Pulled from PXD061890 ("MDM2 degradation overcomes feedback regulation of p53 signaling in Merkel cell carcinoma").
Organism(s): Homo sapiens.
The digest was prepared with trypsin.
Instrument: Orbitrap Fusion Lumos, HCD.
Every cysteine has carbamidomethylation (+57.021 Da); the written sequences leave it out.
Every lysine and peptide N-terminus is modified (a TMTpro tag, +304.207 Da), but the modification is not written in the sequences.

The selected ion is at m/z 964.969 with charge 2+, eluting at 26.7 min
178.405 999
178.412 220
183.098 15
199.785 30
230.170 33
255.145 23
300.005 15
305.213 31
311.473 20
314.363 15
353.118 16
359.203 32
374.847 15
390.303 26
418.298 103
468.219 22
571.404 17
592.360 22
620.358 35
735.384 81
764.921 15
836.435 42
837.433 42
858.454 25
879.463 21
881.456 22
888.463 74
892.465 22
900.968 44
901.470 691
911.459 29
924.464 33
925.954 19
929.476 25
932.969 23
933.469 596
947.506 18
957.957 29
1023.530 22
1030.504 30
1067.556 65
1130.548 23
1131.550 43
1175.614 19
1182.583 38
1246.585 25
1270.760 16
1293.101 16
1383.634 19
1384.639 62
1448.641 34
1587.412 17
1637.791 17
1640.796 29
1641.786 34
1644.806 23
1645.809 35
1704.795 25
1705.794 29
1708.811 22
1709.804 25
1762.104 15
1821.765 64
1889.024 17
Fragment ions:
255.145  y2-NH3
305.213  whole tag
359.203  y3
390.303  a1
418.298  b1
592.360  a3
620.358  b3
735.384  b4
836.435  b5
837.433  b5 13C
932.969  precursor-CH4SO++
1130.548  y10-CH4SO
1175.614  b8
Rank 1: ISDDTPLEM(ox)M(ox)TSPR [0.99]
Mods: oxidation on M9 and oxidation on M10
Share of listed intensity explained: 12%
Cleavages seen: 6 of 13
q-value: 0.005
Protein: BCAS3 microtubule associated cell migration factor (BCAS3, Q9H6U6)
Protein's organism: Homo sapiens
Order taken from the database: S2-D3, P6-E8, M9-T11, S12-R14